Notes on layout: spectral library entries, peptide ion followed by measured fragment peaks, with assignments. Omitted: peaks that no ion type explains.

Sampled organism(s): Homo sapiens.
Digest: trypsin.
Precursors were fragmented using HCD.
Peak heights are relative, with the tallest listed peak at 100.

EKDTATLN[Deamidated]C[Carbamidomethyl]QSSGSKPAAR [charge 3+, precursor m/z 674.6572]
175.1189;23% [y1]
187.1440;10% [internal-TL-28]
199.0716;7% [internal-DT-18]
215.1391;7% [internal-TL]
217.0819;7% [internal-DT]
240.1343;60% [b2-18]
246.1565;6% [y2]
248.0707;9% [internal-N[Deamidated]C[Carbamidomethyl]-28]
258.1454;11% [b2]
276.0648;10% [internal-N[Deamidated]C[Carbamidomethyl]]
289.0964;10% [internal-C[Carbamidomethyl]Q]
330.1667;9% [internal-TLN[Deamidated]]
343.7022;7% [y7^2]
355.1615;26% [b3-18]
373.1721;21% [b3]
387.2170;9% [y8^2]
389.1680;12% [internal-DTAT]
404.1243;8% [internal-N[Deamidated]C[Carbamidomethyl]Q]
414.2460;100% [y4]
456.2090;13% [b4-18]
486.2513;8% [y10-17^2]
527.2473;7% [b5-18]
542.3419;13% [y5]
574.7775;21% [y11^2]
623.2867;7% [y12-18^2]
623.7838;9% [y12-17^2]
628.2963;8% [b6-18]
629.3706;13% [y6]
632.2908;31% [y12^2]
686.3943;46% [y7]
688.8326;16% [y13^2]
739.3573;15% [y14^2]
739.8604;17% [y14^2 M+1]
741.3801;7% [b7-18]
773.4266;53% [y8]
774.8788;8% [y15^2]
775.3742;9% [y15^2 M+1]
856.4118;7% [b8-18]
860.4589;72% [y9]
874.4200;8% [b8]
882.9122;17% [y17^2]
988.5168;27% [y10]
1148.5477;17% [y11]
1263.5762;40% [y12]
How sure: 0.99

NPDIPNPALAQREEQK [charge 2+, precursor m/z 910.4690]
102.0552;4% [imm E]
129.1023;9% [y1-18]
130.0862;5% [y1-17]
147.1128;7% [y1]
195.0763;21% [b2-17]
212.1030;80% [b2]
213.0865;11% [internal-PD]
259.0925;5% [internal-EE]
275.1712;5% [y2]
309.1187;13% [b3-18]
310.1006;11% [b3-17]
326.1703;5% [internal-PDI]
327.1299;39% [b3]
412.2193;17% [a4]
422.2046;4% [b4-18]
423.1835;14% [b4-17]
440.2146;37% [b4]
682.3470;6% [y12-17^2]
690.8640;35% [y12^2]
747.4080;27% [y13^2]
804.9211;7% [y14^2]
805.4172;8% [y14^2 M+1]
817.4086;5% [y6]
853.4462;14% [y15^2]
888.4563;10% [y7]
901.9623;22% [precursor-17^2]
1001.5418;4% [y8]
1169.6310;21% [y10]
1283.6594;7% [y11]
1363.6880;7% [y12-17]
1380.7233;100% [y12]
How sure: 0.99

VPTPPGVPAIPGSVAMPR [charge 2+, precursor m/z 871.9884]
155.0814;5% [internal-PG]
157.1333;6% [internal-AI-28]
169.0974;5% [internal-PA]
169.1337;10% [a2]
171.1120;5% [internal-VA]
175.1191;8% [y1]
181.0972;4% [internal-PT-18]
185.1285;4% [internal-AI]
197.1288;14% [b2]
199.1076;6% [internal-PT]
252.1340;6% [internal-PPG]
254.1508;7% [internal-PGV]
272.1730;4% [y2]
282.1821;3% [internal-PAI]
298.1771;6% [b3]
351.2028;31% [internal-PPGV]
549.3027;7% [b6]
620.3799;6% [a7]
648.3730;15% [b7]
723.4006;100% [y15^2]
814.4267;22% [y8]
1095.5985;62% [y11]
1251.6831;5% [y13]
1348.7412;14% [y14]
1445.8007;5% [y15]
1446.7963;6% [y15 M+1]
1546.8477;5% [y16]
How sure: 0.99

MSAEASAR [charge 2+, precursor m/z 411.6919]
112.0868;3% [imm R-17]
131.0816;7% [internal-SA-28]
141.0661;2% [internal-SA-18]
158.0926;12% [y1-17]
159.0766;9% [internal-SA]
173.0923;6% [internal-AE-28]
175.1191;31% [y1]
183.0762;2% [internal-AE-18]
191.0850;25% [a2]
201.0694;11% [b2-18]
201.0872;11% [internal-AE]
219.0800;11% [b2]
229.1297;9% [y2-17]
246.1562;5% [y2]
270.1093;4% [internal-SAE-18]
272.1065;10% [b3-18]
272.1229;3% [internal-AEA]
288.1195;6% [internal-SAE]
316.1620;9% [y3-17]
333.1884;20% [y3]
359.1567;4% [internal-SAEA]
386.2152;3% [y4-18]
387.1987;6% [y4-17]
404.2254;73% [y4]
515.2574;12% [y5-18]
533.2679;51% [y5]
586.2949;4% [y6-18]
587.2768;3% [y6-17]
604.3051;88% [y6]
673.3276;11% [y7-18]
674.3118;2% [y7-17]
691.3374;100% [y7]
How sure: 0.99